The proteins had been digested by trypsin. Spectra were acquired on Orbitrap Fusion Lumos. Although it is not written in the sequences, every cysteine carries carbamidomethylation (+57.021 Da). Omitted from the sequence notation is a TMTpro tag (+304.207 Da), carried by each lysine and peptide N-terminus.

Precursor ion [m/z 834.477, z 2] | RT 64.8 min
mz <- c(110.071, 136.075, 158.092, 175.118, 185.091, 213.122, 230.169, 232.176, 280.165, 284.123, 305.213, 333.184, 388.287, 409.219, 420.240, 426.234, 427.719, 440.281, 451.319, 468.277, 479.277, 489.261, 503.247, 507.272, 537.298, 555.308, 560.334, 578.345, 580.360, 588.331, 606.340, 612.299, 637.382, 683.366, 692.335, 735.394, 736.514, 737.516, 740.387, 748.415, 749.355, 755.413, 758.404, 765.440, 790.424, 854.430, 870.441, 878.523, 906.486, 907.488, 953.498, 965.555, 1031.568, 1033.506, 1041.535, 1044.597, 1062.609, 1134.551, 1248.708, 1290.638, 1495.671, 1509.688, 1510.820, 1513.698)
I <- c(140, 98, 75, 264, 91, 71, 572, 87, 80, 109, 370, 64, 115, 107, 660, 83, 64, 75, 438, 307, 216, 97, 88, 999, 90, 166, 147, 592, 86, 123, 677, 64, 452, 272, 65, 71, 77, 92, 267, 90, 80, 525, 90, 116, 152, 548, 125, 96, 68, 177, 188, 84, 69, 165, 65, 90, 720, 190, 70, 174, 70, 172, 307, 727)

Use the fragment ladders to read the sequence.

Charge 2+ and m/z 834.477 put the neutral mass of the precursor at 1666.939 Da.

y ions read from the C-terminal end; the starting point is water plus a proton (19.018):
y1 451.319: +432.301 = K(+304.21)
y2 580.360: +129.041 = E
y3 637.382: +57.022 = G
y4 765.440: +128.058 = Q
y5 878.523: +113.083 = L/I
y6 965.555: +87.032 = S
y7 1062.609: +97.054 = P
y(n) 1248.708: +186.099 = a gap, perhaps W, or S + V
From the last y ion to the intact peptide (MH+): 419.24 = D with the terminal +304.21

b series, reading in from the N-terminus, initial value a proton (1.007):
b1 420.240: +419.233 = D with the terminal +304.21
b2 507.272: +87.032 = S
b3 606.340: +99.068 = V
b5 790.424: +184.084 = a gap, perhaps P + S
b7 1031.568: +241.144 = a gap, perhaps L/I + Q
From the end of the b ladder to the whole peptide (MH+, less water): 618.37 = a gap, perhaps K(+304.21) + W

The matching peptide is DSVPSLQGEK; 1666.939 Da is its calculated mass. These steps cannot tell L from I.

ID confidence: 99%
Fragment annotation:
185.09  PS internal
305.21  cleaved tag
420.24  b1
426.23  PSLQ internal
451.32  y1
479.28  a2
489.26  b2-H2O
507.27  b2
578.35  a3
580.36  y2
588.33  b3-H2O
606.34  b3
612.30  PSLQGE internal
637.38  y3
748.42  y4-NH3
765.44  y4
790.42  b5
878.52  y5
965.56  y6
1031.57  b7
1044.60  y7-H2O
1062.61  y7
1248.71  y9
Likely also present: SQTNWGPGESFR, charge 2, m/z 835.42; its peaks: y1 175.12, y3 409.22, y6 692.34, b4 735.39, y7 749.36